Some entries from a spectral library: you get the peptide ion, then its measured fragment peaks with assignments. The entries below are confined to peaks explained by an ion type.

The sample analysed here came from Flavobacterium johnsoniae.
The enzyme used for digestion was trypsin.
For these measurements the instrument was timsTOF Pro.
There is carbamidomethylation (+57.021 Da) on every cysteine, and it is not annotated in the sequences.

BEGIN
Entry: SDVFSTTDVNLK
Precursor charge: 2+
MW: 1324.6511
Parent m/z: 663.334
	Mz=302.136; intensity=27; annotation=b3
	Mz=374.239; intensity=16; annotation=y3
	Mz=449.195; intensity=13; annotation=b4
	Mz=503.769; intensity=9; annotation=y9-H2O^2
	Mz=512.769; intensity=6; annotation=y9^2
	Mz=536.235; intensity=5; annotation=b5
	Mz=553.291; intensity=10; annotation=y10-H2O^2
	Mz=588.331; intensity=5; annotation=y5
	Mz=654.825; intensity=6; annotation=p-NH3^2
	Mz=689.379; intensity=22; annotation=y6
	Mz=790.433; intensity=37; annotation=y7
	Mz=877.461; intensity=100; annotation=y8
	Mz=1024.535; intensity=23; annotation=y9
END
Conf.: 99%

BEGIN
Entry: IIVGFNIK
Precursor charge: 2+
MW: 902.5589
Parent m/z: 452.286
	Mz=418.208; intensity=20; annotation=internal-VGFN
	Mz=503.299; intensity=11; annotation=y4-H2O
	Mz=530.328; intensity=10; annotation=b5
	Mz=616.385; intensity=4; annotation=a6
	Mz=644.388; intensity=4; annotation=b6
	Mz=677.404; intensity=100; annotation=y6
	Mz=773.459; intensity=5; annotation=y7-NH3
	Mz=790.479; intensity=6; annotation=y7
END
Conf.: 90%

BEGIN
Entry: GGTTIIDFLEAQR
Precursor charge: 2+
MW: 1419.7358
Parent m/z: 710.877
	Mz=299.134; intensity=28; annotation=b4-H2O
	Mz=374.214; intensity=23; annotation=y3
	Mz=412.218; intensity=51; annotation=b5-H2O
	Mz=543.318; intensity=9; annotation=b6
	Mz=616.340; intensity=52; annotation=y5
	Mz=640.329; intensity=24; annotation=b7-H2O
	Mz=701.868; intensity=13; annotation=p-H2O^2
	Mz=763.408; intensity=57; annotation=y6
	Mz=878.430; intensity=100; annotation=y7
	Mz=991.523; intensity=76; annotation=y8
	Mz=1104.625; intensity=8; annotation=y9
END
Conf.: 99%

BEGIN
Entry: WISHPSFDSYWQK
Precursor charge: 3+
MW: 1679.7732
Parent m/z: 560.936
	Mz=461.212; intensity=25; annotation=y11^3
	Mz=461.252; intensity=38; annotation=y3
	Mz=476.725; intensity=30; annotation=b8-H2O^2
	Mz=485.722; intensity=23; annotation=b8^2
	Mz=624.320; intensity=27; annotation=y4
	Mz=647.802; intensity=24; annotation=y10^2
	Mz=1060.482; intensity=45; annotation=y8
	Mz=1381.628; intensity=100; annotation=y11
END
Conf.: 99%